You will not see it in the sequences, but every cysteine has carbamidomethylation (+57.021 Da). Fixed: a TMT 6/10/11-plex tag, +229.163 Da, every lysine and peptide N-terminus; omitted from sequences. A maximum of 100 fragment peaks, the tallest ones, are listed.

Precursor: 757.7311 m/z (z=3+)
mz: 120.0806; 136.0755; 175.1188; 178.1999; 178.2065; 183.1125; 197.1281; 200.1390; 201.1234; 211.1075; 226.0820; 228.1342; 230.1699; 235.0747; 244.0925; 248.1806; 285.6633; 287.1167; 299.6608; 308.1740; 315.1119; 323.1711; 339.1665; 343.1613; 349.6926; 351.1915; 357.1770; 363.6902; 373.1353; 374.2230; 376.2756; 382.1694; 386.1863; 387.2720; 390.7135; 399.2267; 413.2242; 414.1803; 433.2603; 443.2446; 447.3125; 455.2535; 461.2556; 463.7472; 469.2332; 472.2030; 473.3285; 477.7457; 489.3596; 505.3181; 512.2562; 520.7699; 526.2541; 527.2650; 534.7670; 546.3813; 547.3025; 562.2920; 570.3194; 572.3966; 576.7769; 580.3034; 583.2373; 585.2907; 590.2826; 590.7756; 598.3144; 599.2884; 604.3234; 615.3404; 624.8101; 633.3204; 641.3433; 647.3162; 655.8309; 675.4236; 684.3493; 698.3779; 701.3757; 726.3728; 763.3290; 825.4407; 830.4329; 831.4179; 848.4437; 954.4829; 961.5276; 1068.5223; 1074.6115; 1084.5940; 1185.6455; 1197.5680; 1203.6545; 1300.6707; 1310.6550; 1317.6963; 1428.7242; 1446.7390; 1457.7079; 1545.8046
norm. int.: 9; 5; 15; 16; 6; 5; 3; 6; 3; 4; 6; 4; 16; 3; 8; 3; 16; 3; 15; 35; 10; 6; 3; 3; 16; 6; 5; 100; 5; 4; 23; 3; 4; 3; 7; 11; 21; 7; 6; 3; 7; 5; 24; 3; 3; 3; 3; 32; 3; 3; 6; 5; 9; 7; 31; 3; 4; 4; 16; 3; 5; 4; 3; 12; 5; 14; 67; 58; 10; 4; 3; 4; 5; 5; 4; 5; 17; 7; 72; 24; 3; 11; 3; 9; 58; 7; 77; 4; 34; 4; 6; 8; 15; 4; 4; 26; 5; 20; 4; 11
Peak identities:
363.69  b5^2
961.53  y8
701.38  y6
598.31  b4
599.29  b9^2
848.44  y7
1074.61  y9
477.75  b7^2
534.77  b8^2
1317.70  y11
726.37  b5
461.26  b3
413.22  b6^2
1446.74  y12
684.35  y6-NH3
570.32  a4
230.17  whole tag
299.66  b4^2
175.12  y1
1203.65  y10
590.78  b9-NH3^2
1545.80  y13
825.44  b6
315.11  PGC internal
604.32  y5
526.25  b8-NH3^2
831.42  y7-NH3
120.08  imm F
244.09  EN internal
1197.57  b9
698.38  a5
954.48  b7
414.18  PGCV internal
527.27  PGCVL internal
200.14  QV-CO internal
1185.65  y10-H2O
351.19  y6^2
226.08  EN-H2O internal
433.26  a3
647.32  b10-NH3^2
1428.72  y12-H2O
357.18  QVE internal
373.14  ENE internal
590.28  b9-H2O^2
633.32  y16^3
655.83  b10^2
1300.67  y11-NH3
228.13  QV internal
374.22  b2
580.30  b4-H2O
1068.52  b8
1310.66  b10
547.30  y4
343.16  VEN internal
469.23  b7-NH3^2
443.24  b3-H2O
339.17  QVE-H2O internal
472.20  VENE internal
387.27  y3
Peptide call: GSSHQVENEILFPGCVLR
Conf.: 0.99
Mods: only the fixed ones | Monoisotopic mass: 2270.1680 Da | Intensity explained: 78% | Cleavages seen: 15 of 17 | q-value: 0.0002 | Source protein: SEC14-like protein 4 (Sec14l4, Q8R0F9) | Location: 287-304 | Organism: Mus musculus | Precursor neutral mass: 2270.171 Da | Order taken from the database: G1-S2, V16-L17

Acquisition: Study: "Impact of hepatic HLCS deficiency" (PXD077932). Taxon: Mus musculus. Recorded for this sample: run type: fraction series; material: liver; genotype: Hlcs floxed; time: 24 h fasted; tmt mix: eGFP-injected control and iCre-injected Hlcs liver knockout; fraction: 1. Protein cleavage by trypsin. Instrument: Orbitrap Fusion Lumos; fragmentation: HCD.